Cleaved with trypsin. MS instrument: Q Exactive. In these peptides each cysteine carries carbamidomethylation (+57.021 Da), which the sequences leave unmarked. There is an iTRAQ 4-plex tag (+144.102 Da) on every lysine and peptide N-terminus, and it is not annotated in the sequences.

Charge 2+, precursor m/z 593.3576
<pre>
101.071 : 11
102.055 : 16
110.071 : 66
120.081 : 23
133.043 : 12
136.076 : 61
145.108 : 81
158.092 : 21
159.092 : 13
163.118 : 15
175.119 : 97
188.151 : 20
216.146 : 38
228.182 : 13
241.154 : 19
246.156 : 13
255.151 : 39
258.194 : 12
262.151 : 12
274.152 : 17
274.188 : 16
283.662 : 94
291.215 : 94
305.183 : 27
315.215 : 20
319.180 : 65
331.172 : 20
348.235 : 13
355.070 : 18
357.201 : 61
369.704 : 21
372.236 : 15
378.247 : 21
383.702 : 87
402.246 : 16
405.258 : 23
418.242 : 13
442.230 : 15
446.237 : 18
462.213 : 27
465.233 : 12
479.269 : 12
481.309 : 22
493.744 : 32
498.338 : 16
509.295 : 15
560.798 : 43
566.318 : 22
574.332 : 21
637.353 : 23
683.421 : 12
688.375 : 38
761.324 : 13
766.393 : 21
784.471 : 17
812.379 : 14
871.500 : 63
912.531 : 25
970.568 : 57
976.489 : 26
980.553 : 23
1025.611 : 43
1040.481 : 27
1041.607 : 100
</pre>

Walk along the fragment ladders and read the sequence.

At charge 2+, a precursor m/z of 593.3576 gives a neutral mass of 1184.701 Da.

The y ions, taken from the C-terminus, build up from water plus a proton (19.018):
y1 175.119: +156.101 = R
y? 498.338: +323.219 = a gap, left open
y? 683.421: +185.083 = perhaps A + N, or G + Q (order unknown)
y? 784.471: +101.050 = T
y? 871.500: +87.029 = S
y? 970.568: +99.068 = V
From the end of the y ladder to the whole peptide (MH+): 215.14 = A with the terminal +144.10

In the b series, reading runs from the N-terminus and begins at a proton (1.007):
b1 216.146: +215.139 = A with the terminal +144.10
b2 315.215: +99.069 = V
b3 402.246: +87.031 = S
b5 574.332: +172.086 = perhaps A + T (order unknown)
b6 688.375: +114.043 = N

The complement of y 683.421 lies 71.04 from b 574.332: A

Partial sequence: AVSTAN{323.219}R.

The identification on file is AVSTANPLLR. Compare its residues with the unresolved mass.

323.219 Da is PLL, whose residues add up to 323.221.
Total: 1184.700 Da calculated, 1184.701 Da from the precursor.

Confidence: firm
Fragment assignments: whole tag = 145.108, y(1)-NH3 = 158.092, y(1) = 175.119, a(1) = 188.151, b(1) = 216.146, b(2) = 315.215, b(3) = 402.246, y(4)-NH3 = 481.309, y(4) = 498.338, b(5) = 574.332, y(6) = 683.421, b(6) = 688.375, y(7) = 784.471, y(8) = 871.500, y(9) = 970.568